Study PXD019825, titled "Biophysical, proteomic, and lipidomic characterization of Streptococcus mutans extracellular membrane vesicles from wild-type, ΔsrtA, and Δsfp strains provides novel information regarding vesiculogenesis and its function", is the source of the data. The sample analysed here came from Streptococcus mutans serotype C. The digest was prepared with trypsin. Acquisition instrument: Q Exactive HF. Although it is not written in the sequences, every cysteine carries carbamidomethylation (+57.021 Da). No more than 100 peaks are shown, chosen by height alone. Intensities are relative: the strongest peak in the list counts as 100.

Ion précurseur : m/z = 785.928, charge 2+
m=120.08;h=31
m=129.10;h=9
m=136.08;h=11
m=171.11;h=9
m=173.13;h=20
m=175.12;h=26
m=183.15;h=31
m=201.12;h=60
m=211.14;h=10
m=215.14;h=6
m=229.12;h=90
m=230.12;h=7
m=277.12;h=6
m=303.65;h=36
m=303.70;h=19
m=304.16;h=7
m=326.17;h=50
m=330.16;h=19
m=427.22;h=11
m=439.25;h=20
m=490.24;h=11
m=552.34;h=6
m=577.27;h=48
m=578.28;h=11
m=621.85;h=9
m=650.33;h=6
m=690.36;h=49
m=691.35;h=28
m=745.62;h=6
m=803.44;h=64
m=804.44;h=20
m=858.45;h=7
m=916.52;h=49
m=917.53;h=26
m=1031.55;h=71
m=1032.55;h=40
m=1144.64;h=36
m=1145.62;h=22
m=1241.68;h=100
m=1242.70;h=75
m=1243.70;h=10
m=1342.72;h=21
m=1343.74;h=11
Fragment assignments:
175.12,y1
183.15,PL-CO internal
201.12,a2
211.14,PL internal
229.12,b2
230.12,b2 M+1
304.16,y2
326.17,PLD internal
330.16,b3
427.22,b4
439.25,PLDL internal
490.24,y3
577.27,y4
578.28,y4 M+1
690.36,y5
691.35,y5 M+1
803.44,y6
804.44,y6 M+1
916.52,y7
917.53,y7 M+1
1031.55,y8
1032.55,y8 M+1
1144.64,y9
1241.68,y10
1242.70,y10 M+1
1243.70,y10 M+2
1342.72,y11
1343.74,y11 M+1
Putative peptide: VETPLDLLLSWER
Certainty: confident
Theoretical neutral mass: 1569.8403 Da; Matched intensity: 83%; Bond coverage: 11 of 12; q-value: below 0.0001; Protein: Phosphotransferase family protein (IGS65_005795, A0AAX1K1D4); Residues: 110-122; Organism: Streptococcus mutans; Neutral mass: 1569.841 Da; Residues whose order the peaks leave open: V1-E2